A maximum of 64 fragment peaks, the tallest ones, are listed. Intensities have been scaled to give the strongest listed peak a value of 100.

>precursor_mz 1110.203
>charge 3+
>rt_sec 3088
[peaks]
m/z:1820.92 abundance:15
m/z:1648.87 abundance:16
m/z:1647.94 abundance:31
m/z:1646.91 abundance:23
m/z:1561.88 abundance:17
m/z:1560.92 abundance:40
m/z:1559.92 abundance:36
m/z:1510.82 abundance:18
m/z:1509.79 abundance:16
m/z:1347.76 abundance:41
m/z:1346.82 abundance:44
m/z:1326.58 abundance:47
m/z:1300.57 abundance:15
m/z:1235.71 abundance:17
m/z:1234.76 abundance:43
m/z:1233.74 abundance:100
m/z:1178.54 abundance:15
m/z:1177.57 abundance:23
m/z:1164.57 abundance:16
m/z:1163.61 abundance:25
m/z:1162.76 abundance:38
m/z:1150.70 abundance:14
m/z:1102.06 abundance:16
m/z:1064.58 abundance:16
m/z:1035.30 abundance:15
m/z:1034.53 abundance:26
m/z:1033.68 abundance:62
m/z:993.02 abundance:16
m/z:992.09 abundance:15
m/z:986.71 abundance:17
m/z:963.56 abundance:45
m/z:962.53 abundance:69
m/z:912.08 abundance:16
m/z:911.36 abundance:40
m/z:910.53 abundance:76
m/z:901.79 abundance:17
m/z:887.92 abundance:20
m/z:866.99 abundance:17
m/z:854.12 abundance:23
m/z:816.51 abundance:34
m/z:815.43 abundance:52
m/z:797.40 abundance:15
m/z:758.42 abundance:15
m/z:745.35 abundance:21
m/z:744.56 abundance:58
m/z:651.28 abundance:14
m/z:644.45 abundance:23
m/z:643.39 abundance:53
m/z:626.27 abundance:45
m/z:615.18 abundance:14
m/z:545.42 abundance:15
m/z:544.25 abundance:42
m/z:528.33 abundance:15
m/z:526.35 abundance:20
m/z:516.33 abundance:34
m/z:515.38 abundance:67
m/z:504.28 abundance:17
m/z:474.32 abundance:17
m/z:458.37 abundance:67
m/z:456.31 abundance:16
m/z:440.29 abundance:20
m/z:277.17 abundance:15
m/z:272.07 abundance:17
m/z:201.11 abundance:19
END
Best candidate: SAEAN[+0.9840]AVNNNSLNYENLYIAEAFATQGPTLK (confidence 0.45); alternatively SAEANAVN[+0.9840]NNSLNYENLYIAEAFATQGPTLK (confidence 0.25); alternatively SAEANAVNNN[+0.9840]SLNYENLYIAEAFATQGPTLK (confidence 0.05); alternatively SAEANAVNN[+0.9840]NSLNYENLYIAEAFATQGPTLK (confidence 0.05)
The peaks do not settle the modification site.
Protein match: Large ribosomal subunit protein uL22 (rplV, B8I7Y4); Protein positions: 100-130; Taxon: Ruminiclostridium cellulolyticum
Assignments (best match): 1233.74 y12, 910.53 b17++, 962.53 y9, 515.38 y5, 458.37 y4, 1033.68 y10, 744.56 y7, 643.39 y6, 815.43 y8, 963.56 y9 isotope, 1346.82 y13, 1234.76 y12 isotope, 1347.76 y13 isotope, 1162.76 y11, 816.51 y8 isotope, 1034.53 y10 isotope, 1163.61 y11 isotope, 854.12 b16++, 440.29 y4-H2O, 1510.82 y14 isotope, 474.32 b5, 456.31 b5-H2O, 1509.79 y14, 758.42 b8, 992.09 b18++, 1300.57 b13

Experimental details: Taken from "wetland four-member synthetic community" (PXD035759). The sample: organism: Ruminiclostridium cellulolyticum + Desulfovibrio vulgaris + Methanospirillum hungatei + Methanosaeta concilii; strain: H10 + Hildenborough + JF-1 + GP6; material: cells (quad-culture cell pellet); medium: modified VM medium with 10 g/L cellulose. Enzyme used for proteolysis: trypsin. MS instrument: LTQ Orbitrap Elite | fragmentation: HCD. MS2 resolution: low (0.5 m/z tolerance).